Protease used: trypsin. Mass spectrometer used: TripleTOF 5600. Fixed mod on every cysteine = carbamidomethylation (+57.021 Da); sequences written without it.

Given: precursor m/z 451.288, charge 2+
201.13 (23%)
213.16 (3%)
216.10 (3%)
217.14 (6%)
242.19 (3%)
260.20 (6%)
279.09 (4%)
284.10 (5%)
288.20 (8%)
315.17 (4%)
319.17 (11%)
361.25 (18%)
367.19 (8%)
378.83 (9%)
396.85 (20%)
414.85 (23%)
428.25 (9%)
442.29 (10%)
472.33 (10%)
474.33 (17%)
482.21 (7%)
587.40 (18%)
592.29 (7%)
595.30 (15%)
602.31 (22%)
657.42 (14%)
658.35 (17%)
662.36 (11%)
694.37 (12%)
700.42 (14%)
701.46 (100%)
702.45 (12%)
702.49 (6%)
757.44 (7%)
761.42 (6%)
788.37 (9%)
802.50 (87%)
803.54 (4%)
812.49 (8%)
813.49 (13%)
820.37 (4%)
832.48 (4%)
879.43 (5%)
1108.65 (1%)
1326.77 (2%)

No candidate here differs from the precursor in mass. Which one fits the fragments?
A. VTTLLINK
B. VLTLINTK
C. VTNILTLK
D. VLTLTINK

C, which is VTNILTLK.

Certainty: 0.99
Fragment annotation: internal TN (216.10) | y2-H2O (242.19) | y2 (260.20) | b3 (315.17) | y3 (361.25) | b4 (428.25) | precursor-H2O++ (442.29) | y4 (474.33) | y5 (587.40) | y6 (701.46) | y7 (802.50)